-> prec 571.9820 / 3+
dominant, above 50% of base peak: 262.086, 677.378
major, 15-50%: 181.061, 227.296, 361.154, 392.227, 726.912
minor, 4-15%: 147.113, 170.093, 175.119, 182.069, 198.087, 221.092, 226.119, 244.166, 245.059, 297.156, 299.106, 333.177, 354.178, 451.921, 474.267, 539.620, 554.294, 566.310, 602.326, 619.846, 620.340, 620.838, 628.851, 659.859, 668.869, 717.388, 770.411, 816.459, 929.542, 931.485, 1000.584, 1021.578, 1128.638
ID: LRRELDESLQVAER [90%]
Elemental formula: C71H124N24O25 | Monoisotopic mass: 1712.9169 Da | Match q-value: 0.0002 | Observed mass: 1712.924 Da | Order not fixed by the main ion series: L1-D6, E7-L9, V11-E13
Peak assignments:
m/z 175.119: y1
m/z 474.267: y4
m/z 602.326: y5
m/z 931.485: y8
m/z 392.227: b6++
m/z 620.838: b10++
m/z 770.411: b13++
m/z 566.310: precursor-NH3+++

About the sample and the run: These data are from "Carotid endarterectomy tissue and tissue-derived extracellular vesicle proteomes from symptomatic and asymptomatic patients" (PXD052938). The specimen is from Homo sapiens. The digest was prepared with trypsin. Instrument: Orbitrap Exploris 480; fragmentation: HCD.